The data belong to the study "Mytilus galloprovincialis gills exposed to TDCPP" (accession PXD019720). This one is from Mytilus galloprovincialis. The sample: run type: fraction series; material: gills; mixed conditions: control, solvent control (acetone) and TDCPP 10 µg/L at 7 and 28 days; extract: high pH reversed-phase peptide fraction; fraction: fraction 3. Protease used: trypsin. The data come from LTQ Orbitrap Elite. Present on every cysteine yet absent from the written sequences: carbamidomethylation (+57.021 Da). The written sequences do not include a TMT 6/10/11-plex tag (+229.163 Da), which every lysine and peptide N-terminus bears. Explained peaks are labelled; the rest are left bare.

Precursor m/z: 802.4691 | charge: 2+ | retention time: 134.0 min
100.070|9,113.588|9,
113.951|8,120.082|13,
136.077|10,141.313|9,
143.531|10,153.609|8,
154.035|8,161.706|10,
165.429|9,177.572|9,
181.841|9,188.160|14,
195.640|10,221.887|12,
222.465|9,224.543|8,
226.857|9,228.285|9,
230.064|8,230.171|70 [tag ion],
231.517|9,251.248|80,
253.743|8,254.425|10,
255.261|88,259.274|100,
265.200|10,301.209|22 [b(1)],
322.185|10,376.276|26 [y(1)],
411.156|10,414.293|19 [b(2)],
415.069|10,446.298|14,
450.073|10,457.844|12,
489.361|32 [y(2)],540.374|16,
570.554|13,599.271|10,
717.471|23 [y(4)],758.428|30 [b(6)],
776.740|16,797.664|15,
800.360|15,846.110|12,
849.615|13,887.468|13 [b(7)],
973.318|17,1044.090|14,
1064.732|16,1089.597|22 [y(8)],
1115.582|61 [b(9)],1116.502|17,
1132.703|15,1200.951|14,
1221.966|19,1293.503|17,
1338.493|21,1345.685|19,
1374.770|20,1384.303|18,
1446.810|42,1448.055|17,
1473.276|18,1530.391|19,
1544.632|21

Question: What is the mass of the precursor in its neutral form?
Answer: Evaluating 2 × (m/z − 1.00728) gives 1602.924 Da.

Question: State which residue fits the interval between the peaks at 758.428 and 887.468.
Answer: Delta = 129.040; match: glutamate (E) (residue mass 129.043).

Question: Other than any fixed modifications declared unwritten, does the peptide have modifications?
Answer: No, none.

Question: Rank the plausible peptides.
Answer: ALTAGDELDLK (confidence 99%)